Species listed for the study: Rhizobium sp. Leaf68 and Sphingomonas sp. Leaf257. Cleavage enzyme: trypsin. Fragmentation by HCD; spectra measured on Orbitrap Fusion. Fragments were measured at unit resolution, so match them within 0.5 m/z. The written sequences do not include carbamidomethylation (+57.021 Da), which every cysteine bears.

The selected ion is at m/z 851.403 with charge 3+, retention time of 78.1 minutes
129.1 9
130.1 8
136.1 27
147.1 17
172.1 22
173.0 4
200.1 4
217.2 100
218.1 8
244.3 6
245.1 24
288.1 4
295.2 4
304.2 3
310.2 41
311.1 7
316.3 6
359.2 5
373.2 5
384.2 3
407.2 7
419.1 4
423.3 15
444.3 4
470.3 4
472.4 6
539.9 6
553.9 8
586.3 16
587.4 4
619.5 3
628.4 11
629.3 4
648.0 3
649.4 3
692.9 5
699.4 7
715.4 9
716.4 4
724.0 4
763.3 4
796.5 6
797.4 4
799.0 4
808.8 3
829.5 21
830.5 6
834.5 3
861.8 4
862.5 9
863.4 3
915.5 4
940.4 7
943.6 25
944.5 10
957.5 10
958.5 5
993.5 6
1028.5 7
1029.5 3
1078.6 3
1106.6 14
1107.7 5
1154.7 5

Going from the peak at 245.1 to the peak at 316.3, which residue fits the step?
The difference is 71.2, which corresponds to alanine (A), residue mass 71.0.

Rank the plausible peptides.
MIAGVRPAFYMGDDAQNEYIYK
Certainty: near certain, 99%

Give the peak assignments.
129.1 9 y1-18
130.1 8 n/a
136.1 27 immonium Y
147.1 17 y1
172.1 22 n/a
173.0 4 n/a
200.1 4 n/a
217.2 100 a2
218.1 8 n/a
244.3 6 n/a
245.1 24 b2
288.1 4 n/a
295.2 4 n/a
304.2 3 n/a
310.2 41 y2
311.1 7 n/a
316.3 6 b3
359.2 5 n/a
373.2 5 b4
384.2 3 n/a
407.2 7 n/a
419.1 4 n/a
423.3 15 y3
444.3 4 a5
470.3 4 n/a
472.4 6 n/a
539.9 6 n/a
553.9 8 b10^2
586.3 16 y4
587.4 4 y4 13C
619.5 3 b11^2
628.4 11 b6
629.3 4 b6 13C
648.0 3 b12^2
649.4 3 n/a
692.9 5 n/a
699.4 7 n/a
715.4 9 y5
716.4 4 y5 13C
724.0 4 y12^2
763.3 4 n/a
796.5 6 b8
797.4 4 n/a
799.0 4 n/a
808.8 3 n/a
829.5 21 y6
830.5 6 y6 13C
834.5 3 n/a
861.8 4 n/a
862.5 9 b16^2
863.4 3 n/a
915.5 4 a9
940.4 7 y7-17
943.6 25 b9
944.5 10 b9 13C
957.5 10 y7
958.5 5 y7 13C
993.5 6 n/a
1028.5 7 y8
1029.5 3 y8 13C
1078.6 3 a10
1106.6 14 b10
1107.7 5 b10 13C
1154.7 5 y20^2

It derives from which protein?
PhoX family phosphatase (N4G62_02360, A0ABU5LLQ9, Sphingomonas sanguinis), residues 464 to 485 (other genes whose proteins hold it: 4).

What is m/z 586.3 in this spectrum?
m/z 586.3, ion y4, the last 4 residues (YIYK), charge 1+.